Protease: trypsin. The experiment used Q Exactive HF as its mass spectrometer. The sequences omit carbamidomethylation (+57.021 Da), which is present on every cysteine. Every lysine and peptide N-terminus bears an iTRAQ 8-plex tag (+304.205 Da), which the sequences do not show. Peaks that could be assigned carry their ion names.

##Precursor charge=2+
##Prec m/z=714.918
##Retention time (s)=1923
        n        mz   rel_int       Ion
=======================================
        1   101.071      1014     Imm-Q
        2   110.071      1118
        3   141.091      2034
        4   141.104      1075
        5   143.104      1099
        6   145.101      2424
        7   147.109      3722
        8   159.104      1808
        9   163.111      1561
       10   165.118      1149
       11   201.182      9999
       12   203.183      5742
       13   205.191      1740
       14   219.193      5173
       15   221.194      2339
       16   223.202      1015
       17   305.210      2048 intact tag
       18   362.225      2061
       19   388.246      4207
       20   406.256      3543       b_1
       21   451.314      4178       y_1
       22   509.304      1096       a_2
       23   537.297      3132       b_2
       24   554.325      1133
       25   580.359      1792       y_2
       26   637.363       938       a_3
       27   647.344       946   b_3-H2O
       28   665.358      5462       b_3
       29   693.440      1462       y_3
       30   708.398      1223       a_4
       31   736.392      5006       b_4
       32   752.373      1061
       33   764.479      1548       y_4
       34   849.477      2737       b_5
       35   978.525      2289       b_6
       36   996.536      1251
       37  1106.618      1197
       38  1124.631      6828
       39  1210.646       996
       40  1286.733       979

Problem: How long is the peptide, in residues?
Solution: 7 amino acid residues.

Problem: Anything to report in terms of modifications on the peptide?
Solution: No reportable modification.

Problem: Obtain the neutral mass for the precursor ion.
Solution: M = (m/z − 1.00728) × 2 = 1427.821 Da.

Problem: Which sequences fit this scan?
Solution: TMQALEK - 0.99

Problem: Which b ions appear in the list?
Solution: b1, b2, b3, b4, b5 and b6.

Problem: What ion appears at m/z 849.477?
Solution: m/z: 849.477 | Ion: b_5 | Description: the first 5 residues (TMQAL), charge 1+

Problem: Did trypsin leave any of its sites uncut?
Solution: Count: 0.